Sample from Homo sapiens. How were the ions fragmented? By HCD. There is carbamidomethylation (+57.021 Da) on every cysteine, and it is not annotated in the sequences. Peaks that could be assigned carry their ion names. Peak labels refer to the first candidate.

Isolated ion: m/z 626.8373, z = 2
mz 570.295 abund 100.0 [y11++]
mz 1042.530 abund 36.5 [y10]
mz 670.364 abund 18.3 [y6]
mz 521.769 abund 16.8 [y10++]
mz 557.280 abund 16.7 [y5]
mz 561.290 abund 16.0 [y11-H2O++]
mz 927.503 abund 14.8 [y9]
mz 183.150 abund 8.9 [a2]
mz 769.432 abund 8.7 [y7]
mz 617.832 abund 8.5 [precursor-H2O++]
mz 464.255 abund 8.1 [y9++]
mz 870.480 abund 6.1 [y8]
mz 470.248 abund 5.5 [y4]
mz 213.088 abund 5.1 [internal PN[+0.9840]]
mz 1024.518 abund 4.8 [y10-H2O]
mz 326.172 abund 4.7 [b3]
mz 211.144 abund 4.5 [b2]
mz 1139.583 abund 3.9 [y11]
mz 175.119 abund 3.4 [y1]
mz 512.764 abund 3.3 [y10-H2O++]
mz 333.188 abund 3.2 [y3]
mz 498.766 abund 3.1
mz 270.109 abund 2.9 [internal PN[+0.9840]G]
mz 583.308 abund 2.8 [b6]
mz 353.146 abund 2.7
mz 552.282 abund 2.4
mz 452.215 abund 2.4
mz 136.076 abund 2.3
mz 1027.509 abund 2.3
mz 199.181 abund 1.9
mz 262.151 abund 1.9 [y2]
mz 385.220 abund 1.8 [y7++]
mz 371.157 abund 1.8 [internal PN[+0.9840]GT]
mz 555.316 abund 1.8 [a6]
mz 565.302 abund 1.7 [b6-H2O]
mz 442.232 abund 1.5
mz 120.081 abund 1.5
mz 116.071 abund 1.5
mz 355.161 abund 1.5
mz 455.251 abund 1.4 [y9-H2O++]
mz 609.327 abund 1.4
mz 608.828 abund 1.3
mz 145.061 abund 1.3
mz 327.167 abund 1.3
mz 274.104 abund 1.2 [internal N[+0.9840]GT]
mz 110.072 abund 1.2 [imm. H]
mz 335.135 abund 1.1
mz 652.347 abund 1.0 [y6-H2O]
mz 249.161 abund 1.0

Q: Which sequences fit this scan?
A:
1) LPN[+0.9840]GTVLSHASR - near certain

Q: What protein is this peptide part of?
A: Leucine-rich repeat-containing protein 4 (LRRC4, Q9HBW1), residues 386 to 397.

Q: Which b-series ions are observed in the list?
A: b2, b3 and b6.

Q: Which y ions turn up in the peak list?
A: y1, y2, y3, y4, y5, y6, y7, y8, y9, y10 and y11.

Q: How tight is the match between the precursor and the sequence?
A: m/z (calc) = 626.8359; error = +2.3 ppm.